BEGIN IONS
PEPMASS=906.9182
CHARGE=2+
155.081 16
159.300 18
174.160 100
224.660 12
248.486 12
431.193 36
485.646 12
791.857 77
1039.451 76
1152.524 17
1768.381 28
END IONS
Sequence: VMPGFEIDYDIC[+57.0215]PTR
Assignment confidence: 60%
Not ruled out: another sequence or form, probability 40%
Fragment annotation: 1039.451 -> y8; 1152.524 -> y9 +I; 791.857 -> y13 2+; 155.081 -> internal-PG; 431.193 -> internal-PGFE

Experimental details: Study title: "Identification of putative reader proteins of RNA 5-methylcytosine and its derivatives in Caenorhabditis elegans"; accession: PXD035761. Sample source (organism): Caenorhabditis elegans. Recorded for this sample: material: whole worm lysate, RNA bait pulldown; time: gravid adult; medium: NGM plates with E. coli HB101. Proteolytic enzyme: trypsin. Acquired on Q Exactive. Where isotope peaks gave a fragment's charge, it was converted to its singly charged m/z.